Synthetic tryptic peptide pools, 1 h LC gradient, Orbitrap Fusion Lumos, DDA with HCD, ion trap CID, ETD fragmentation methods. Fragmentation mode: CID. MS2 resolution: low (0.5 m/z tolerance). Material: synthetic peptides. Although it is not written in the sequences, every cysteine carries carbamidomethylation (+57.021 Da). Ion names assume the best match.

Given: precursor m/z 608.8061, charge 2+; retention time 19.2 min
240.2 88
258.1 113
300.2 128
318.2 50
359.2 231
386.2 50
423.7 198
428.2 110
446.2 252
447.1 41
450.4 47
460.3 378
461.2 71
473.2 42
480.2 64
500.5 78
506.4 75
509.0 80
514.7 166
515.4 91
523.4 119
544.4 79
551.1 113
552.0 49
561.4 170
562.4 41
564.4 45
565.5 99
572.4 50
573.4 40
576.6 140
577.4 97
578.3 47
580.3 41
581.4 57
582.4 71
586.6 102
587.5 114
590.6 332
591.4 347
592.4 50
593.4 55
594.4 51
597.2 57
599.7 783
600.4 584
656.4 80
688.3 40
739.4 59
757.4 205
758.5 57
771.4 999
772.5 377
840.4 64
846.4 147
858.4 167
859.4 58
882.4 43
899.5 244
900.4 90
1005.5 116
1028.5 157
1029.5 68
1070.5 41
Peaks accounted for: 359.2 (y3+), 460.3 (y4+), 561.4 (y5+), 771.4 (y7+), 386.2 (y7++), 899.5 (y8+), 450.4 (y8++), 1028.5 (y9+), 514.7 (y9++), 565.5 (y10++), 318.2 (b3+), 446.2 (b4+), 656.4 (b6+), 757.4 (b7+), 858.4 (b8+), 1070.5 (b10+), 882.4 (y8-NH3+), 300.2 (b3-H2O+), 428.2 (b4-H2O+), 739.4 (b7-H2O+), 840.4 (b8-H2O+), 599.7 (prec-H2O++), 447.1 (b4+ isotope), 461.2 (y4+ isotope), 562.4 (y5+ isotope), 758.5 (b7+ isotope), 772.5 (y7+ isotope), 859.4 (b8+ isotope), 900.4 (y8+ isotope), 1029.5 (y9+ isotope)
Potential peptides:
1. STEQPLTTPDK, probability 99%
PTMs: none
Chemical formula: C51H85N13O21
Monoisotopic mass: 1215.5983 Da
Bond coverage: 8 of 10
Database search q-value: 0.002